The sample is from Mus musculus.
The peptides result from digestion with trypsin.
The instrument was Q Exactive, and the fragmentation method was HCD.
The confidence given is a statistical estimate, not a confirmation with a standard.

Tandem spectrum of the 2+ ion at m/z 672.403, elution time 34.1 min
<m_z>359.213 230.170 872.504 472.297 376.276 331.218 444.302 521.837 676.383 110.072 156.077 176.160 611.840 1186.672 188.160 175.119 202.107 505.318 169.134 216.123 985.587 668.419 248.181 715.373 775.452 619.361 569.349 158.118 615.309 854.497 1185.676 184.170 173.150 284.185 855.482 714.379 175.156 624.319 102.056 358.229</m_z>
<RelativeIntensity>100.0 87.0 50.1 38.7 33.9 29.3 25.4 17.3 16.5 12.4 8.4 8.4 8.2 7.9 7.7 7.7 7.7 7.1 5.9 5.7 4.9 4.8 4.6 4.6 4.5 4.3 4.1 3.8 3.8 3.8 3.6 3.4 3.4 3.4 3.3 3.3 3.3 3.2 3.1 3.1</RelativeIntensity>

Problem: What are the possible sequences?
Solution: [TMT6plex]-EIPVGNEK[TMT6plex] (high)

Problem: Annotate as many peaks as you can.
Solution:
102.056,immonium E
230.170,intact tag
331.218,a1
359.213,b1
376.276,y1
444.302,a2
472.297,b2
505.318,y2
569.349,b3
619.361,y3
668.419,b4
676.383,y4
775.452,y5
854.497,y6-H2O
855.482,y6-NH3
872.504,y6
985.587,y7

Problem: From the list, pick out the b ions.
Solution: b1, b2, b3 and b4.